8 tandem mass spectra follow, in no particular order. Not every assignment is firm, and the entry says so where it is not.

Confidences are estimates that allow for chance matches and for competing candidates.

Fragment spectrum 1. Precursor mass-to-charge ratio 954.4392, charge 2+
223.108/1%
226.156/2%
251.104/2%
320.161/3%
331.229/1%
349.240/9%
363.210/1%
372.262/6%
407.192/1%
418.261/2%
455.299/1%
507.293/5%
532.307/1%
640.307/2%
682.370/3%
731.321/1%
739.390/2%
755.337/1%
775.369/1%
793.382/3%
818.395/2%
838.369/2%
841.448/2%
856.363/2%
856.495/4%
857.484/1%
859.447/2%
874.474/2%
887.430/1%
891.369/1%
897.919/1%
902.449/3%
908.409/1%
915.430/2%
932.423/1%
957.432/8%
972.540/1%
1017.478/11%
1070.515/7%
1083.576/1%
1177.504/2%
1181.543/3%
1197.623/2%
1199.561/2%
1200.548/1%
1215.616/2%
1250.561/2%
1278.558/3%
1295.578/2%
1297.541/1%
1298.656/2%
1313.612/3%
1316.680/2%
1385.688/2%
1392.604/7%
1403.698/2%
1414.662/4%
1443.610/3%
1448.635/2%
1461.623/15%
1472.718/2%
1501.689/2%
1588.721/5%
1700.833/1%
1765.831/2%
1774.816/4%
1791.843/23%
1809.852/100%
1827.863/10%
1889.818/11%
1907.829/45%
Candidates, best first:
* GVYSSTNELTTDST[Phospho]PKK, 85%
* GVYSSTNELTTDS[Phospho]TPKK, 10%
Positional isomers that this scan does not fully resolve.
Elemental formula: C77H127N20O34P
Matched intensity: 17%
Bonds covered: 10 of 16
Protein's organism: Homo sapiens
Residues whose order the peaks leave open: G1-Y3, S13-T14, P15-K17
Peak identities (top candidate):
b(3)	320.161
y(3)	372.262
b(4)	407.192
y(4)-H3PO4	455.299
y(5)	640.307
y(6)	755.337
b(8)	838.369
y(8)-H3PO4	859.447
y(8)	957.432
y(9)-H3PO4	972.540
y(9)	1070.515
y(10)-H2O	1181.543
y(10)	1199.561
y(10) 13C	1200.548
y(11)-H3PO4	1215.616
b(12)-H2O	1250.561
y(11)-H2O	1295.578
y(11)	1313.612
y(12)-H3PO4	1316.680
y(13)-H3PO4	1403.698
y(12)	1414.662
y(13)	1501.689
y(14)	1588.721

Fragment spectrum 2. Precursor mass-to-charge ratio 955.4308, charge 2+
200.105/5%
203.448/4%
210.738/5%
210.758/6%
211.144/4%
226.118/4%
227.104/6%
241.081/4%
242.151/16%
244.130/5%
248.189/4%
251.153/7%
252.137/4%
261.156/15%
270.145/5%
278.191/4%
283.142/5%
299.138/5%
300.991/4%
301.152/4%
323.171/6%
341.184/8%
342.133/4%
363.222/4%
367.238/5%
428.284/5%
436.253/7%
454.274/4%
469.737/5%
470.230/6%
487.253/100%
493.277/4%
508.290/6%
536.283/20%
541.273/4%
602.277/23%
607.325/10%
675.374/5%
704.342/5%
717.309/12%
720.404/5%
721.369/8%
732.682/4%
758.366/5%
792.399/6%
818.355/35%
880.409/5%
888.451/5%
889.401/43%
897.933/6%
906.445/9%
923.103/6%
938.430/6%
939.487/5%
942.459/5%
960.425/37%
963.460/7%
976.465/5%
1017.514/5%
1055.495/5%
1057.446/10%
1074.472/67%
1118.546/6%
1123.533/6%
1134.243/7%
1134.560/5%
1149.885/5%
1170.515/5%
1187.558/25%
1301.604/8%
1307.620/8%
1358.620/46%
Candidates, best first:
* LASS[Phospho]LGNLNAATDDPENK, 60%
* LAS[Phospho]SLGNLNAATDDPENK, 35%
Positional isomers that this scan does not fully resolve.
Protein's organism: Homo sapiens
Peak identities (top candidate):
int. PE	227.104
y(2)-NH3	244.130
y(2)	261.156
b(4)-H3PO4	341.184
int. DPE	342.133
y(4)-NH3	470.230
y(4)	487.253
y(5)	602.277
y(6)	717.309
y(7)	818.355
parent-H3PO4^2	906.445
y(9)	960.425
y(10)-NH3	1057.446
y(10)	1074.472
y(11)	1187.558
y(12)	1301.604
y(13)	1358.620

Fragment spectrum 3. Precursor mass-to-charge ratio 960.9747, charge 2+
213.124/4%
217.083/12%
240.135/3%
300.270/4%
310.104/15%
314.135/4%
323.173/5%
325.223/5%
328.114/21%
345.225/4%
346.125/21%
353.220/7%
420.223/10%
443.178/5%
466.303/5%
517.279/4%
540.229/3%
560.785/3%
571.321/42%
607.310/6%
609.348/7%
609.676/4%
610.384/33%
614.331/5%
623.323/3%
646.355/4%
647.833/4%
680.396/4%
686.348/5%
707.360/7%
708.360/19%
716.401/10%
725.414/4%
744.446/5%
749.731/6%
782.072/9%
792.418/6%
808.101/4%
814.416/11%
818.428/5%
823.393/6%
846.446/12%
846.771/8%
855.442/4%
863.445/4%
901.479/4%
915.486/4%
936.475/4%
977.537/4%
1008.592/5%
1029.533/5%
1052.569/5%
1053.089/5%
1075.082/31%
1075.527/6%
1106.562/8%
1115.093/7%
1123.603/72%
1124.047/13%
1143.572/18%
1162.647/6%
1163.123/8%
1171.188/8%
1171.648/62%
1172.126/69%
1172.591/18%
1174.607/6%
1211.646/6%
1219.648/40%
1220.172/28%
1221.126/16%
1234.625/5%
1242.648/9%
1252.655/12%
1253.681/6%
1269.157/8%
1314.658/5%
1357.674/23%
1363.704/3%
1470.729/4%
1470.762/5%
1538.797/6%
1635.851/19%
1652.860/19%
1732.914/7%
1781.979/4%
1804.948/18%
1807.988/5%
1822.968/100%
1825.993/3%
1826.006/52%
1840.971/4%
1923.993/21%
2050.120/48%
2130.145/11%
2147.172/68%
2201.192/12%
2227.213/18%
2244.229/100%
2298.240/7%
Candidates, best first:
* IGS[Phospho]LIDVNQSKDPEGLR, 90%
Elemental formula: C78H134N23O31P
Matched intensity: 12%
Bonds covered: 10 of 16
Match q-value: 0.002
Residues whose order the peaks leave open: I1-S3, S10-K11, P13-E14, G15-R17
Peak identities:
b(3)-H3PO4	240.135
y(3)	345.225
b(4)-H3PO4	353.220
b(5)-H3PO4	466.303
y(5)	571.321
b(7)-H3PO4	680.396
y(6)	686.348
y(14)^2	792.418
y(16)-H3PO4^2	855.442
y(8)	901.479
y(9)	1029.533
y(10)	1143.572
y(11)	1242.648
b(12)-H3PO4	1252.655
y(12)	1357.674
y(13)	1470.762
y(15)-H3PO4	1652.860

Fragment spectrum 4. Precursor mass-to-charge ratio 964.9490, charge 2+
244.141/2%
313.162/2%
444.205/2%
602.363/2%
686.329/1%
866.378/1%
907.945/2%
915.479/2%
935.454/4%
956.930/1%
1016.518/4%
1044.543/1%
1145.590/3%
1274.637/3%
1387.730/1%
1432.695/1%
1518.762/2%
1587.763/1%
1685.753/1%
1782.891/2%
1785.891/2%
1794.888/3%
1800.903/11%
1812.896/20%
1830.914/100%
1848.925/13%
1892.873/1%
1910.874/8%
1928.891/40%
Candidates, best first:
* RSS[Phospho]MIETGQGAEGGLSLR, 85%
* something else, 15%
Elemental formula: C74H130N25O31PS
Matched intensity: 26%
Bonds covered: 7 of 17
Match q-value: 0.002
Protein's organism: Homo sapiens
Residues whose order the peaks leave open: R1-S2, G8-E12, G13-R18
Peak identities:
b(2)	244.141
b(3)-H3PO4	313.162
b(4)-H3PO4	444.205
y(6)	602.363
b(6)-H3PO4	686.329
y(11)	1044.543
y(12)	1145.590
y(13)	1274.637
y(14)	1387.730
y(15)	1518.762
y(16)	1685.753
parent	1928.891

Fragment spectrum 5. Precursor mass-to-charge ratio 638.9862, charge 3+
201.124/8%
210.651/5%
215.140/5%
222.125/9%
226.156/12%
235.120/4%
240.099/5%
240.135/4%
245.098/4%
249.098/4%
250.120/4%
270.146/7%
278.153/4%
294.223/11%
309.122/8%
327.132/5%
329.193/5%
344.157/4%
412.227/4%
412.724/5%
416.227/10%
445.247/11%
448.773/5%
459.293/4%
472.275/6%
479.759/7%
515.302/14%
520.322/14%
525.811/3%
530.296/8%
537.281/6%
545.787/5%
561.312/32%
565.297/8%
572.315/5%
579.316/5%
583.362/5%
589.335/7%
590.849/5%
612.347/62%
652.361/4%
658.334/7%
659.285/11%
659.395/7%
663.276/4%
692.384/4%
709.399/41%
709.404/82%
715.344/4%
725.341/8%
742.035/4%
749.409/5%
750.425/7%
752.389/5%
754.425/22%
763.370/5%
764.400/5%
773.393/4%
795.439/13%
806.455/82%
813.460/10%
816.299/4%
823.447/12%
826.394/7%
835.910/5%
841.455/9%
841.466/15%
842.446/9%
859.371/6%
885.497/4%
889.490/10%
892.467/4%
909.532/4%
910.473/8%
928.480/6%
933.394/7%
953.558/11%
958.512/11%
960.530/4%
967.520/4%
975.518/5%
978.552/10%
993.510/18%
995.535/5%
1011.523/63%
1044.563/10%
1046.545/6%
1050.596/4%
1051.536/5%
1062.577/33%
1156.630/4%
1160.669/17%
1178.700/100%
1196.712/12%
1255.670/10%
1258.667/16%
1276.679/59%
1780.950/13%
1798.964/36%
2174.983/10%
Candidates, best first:
* LRELAGNSST[Phospho]PPPVSPGR, 95%
Elemental formula: C78H132N25O29P
Matched intensity: 31%
Bonds covered: 10 of 17
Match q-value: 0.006
Protein's organism: Homo sapiens
Residues whose order the peaks leave open: L1-A5, G6-N7, P16-R18
Peak identities:
y(3)	329.193
b(8)-H2O^2	412.227
b(8)-NH3^2	412.724
y(4)	416.227
y(9)-H3PO4^2	445.247
y(5)	515.302
b(5)	583.362
y(6)	612.347
y(7)-NH3	692.384
y(7)	709.399
b(7)	754.425
y(8)	806.455
a(8)	813.460
b(8)-H2O	823.447
b(8)	841.455
b(8) 13C	842.446
y(9)-H3PO4	889.490
b(9)-H2O	910.473
b(9)	928.480
b(10)-H3PO4	1011.523

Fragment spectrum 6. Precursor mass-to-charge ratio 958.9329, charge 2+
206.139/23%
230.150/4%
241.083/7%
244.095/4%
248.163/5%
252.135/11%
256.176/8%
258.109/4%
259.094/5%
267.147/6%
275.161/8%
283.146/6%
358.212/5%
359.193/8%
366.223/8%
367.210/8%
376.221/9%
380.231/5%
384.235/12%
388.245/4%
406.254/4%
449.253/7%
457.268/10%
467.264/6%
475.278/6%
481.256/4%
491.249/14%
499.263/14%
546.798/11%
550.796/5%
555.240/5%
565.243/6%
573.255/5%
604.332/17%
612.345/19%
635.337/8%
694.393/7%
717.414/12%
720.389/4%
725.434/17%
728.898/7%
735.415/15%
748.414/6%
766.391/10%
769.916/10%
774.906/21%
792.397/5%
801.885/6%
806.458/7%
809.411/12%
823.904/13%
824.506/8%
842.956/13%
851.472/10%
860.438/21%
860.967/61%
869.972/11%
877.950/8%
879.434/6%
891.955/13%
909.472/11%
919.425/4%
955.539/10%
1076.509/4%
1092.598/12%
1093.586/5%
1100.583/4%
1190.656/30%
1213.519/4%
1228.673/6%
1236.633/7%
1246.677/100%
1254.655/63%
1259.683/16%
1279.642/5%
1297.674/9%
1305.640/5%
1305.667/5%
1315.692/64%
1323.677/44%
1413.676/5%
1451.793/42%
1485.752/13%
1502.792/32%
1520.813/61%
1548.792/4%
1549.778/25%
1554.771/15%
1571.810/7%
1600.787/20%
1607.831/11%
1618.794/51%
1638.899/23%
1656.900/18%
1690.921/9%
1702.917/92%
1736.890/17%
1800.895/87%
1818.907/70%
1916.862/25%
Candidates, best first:
* IS[Phospho]SKS[Phospho]PGHM[Oxidation]VILDQTK, 85%
* ISS[Phospho]KS[Phospho]PGHM[Oxidation]VILDQTK, 10%
Positional isomers that this scan does not fully resolve.
Elemental formula: C75H131N21O31P2S
Matched intensity: 24%
Bonds covered: 8 of 15
Protein's organism: Homo sapiens
Residues whose order the peaks leave open: I1-S3, K4-S5, P6-G7, H8-V10, T15-K16
Peak identities (top candidate):
y(2)-H2O	230.150
y(2)	248.163
y(3)-H2O	358.212
y(3)-NH3	359.193
y(3)	376.221
y(4)	491.249
y(9)^2	550.796
b(5)-H3PO4	565.243
y(5)	604.332
y(6)	717.414
y(14)-H3PO4^2	769.916
y(9)	1100.583
y(11)-CH4SO	1190.656
y(11)-H2O	1236.633
y(11)	1254.655
y(12)-H3PO4	1323.677
y(13)-H3PO4	1451.793
y(13)-CH4SO	1485.752
y(13)	1549.778
y(14)-H2O	1618.794
parent	1916.862

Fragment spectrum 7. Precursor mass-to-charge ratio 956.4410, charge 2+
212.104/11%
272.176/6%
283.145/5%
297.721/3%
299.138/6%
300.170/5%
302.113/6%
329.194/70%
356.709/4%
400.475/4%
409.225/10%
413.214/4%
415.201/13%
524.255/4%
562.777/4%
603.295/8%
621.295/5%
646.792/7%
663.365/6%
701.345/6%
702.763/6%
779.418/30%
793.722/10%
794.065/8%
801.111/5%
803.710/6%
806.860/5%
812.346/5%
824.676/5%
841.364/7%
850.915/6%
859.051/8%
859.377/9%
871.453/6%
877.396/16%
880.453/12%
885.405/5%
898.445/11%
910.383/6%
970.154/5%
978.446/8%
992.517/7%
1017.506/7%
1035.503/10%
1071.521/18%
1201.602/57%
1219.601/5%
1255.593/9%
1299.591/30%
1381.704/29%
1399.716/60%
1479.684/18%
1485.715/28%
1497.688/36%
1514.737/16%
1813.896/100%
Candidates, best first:
* IWDPTPSHTPAGAAT[Phospho]PGR, 90%
Elemental formula: C81H123N24O28P
Matched intensity: 56%
Bonds covered: 6 of 17
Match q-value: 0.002
Protein's organism: Homo sapiens
Residues whose order the peaks leave open: I1-W2, P4-T5, P6-H8, P10-T15, P16-R18
Peak identities:
a(2)	272.176
b(2)	300.170
int. WD	302.113
y(3)	329.194
b(3)	415.201
int. PTPSHT	621.295
y(9)-H3PO4	779.418
y(16)^2	806.860
y(17)-H3PO4^2	850.915
y(9)-H2O	859.377
y(9)	877.396
y(10)-H3PO4	880.453
y(10)	978.446
b(9)	1035.503
y(13)-H3PO4	1201.602
y(13)	1299.591
y(15)-H3PO4	1399.716
y(15)-H2O	1479.684
b(15)-H3PO4	1485.715
y(15)	1497.688
y(16)-H3PO4	1514.737

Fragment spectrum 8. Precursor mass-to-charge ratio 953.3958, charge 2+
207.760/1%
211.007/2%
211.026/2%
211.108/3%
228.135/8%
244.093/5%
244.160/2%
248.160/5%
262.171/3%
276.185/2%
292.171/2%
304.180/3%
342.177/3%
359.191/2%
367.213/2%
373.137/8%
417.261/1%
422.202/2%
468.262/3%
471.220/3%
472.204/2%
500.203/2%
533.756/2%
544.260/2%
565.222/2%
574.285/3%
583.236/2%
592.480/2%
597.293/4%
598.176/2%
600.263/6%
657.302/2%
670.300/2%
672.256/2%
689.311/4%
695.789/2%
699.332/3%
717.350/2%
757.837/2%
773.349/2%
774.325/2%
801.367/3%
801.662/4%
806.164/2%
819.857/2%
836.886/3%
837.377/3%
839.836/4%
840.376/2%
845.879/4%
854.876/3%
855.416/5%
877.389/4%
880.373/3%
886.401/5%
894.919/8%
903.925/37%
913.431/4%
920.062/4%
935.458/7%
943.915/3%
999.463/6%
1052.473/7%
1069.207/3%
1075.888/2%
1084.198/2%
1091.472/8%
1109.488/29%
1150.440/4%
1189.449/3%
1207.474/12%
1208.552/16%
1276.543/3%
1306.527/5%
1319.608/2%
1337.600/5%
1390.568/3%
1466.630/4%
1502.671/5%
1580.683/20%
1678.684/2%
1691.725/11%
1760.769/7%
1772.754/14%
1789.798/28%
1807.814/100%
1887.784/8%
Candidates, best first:
* VQNEEVGPEHDS[Phospho]QETK, 90%
* VQNEEVGPEHDSQET[Phospho]K, 10%
Positional isomers that this scan does not fully resolve.
Elemental formula: C74H117N22O35P
Matched intensity: 32%
Bonds covered: 8 of 15
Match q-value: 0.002
Protein's organism: Homo sapiens
Residues whose order the peaks leave open: V1-Q2, P8-D11, S12-E14, T15-K16
Peak identities (top candidate):
b(2)-NH3	211.108
b(2)	228.135
y(2)	248.160
b(3)	342.177
y(3)-H2O	359.191
int. NEE	373.137
b(4)	471.220
int. NEEV	472.204
y(5)-H3PO4	574.285
b(5)-NH3	583.236
b(5)	600.263
y(5)	672.256
y(6)-H3PO4	689.311
b(6)	699.332
y(14)^2	839.836
y(15)-H3PO4^2	854.876
y(9)-H3PO4	1052.473
y(10)-H3PO4	1109.488
y(9)	1150.440
y(10)-H2O	1189.449
y(10)	1207.474
y(11)-H3PO4	1208.552
y(11)	1306.527
y(12)-H3PO4	1337.600
y(13)-H3PO4	1466.630
y(14)-H3PO4	1580.683
y(14)	1678.684

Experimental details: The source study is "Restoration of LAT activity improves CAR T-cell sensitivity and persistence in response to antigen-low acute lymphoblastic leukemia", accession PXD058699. Organism(s): Homo sapiens. The protease here was trypsin. Instrument | Q Exactive HF-X. The software merged each recognised isotope cluster into one peak at charge 1.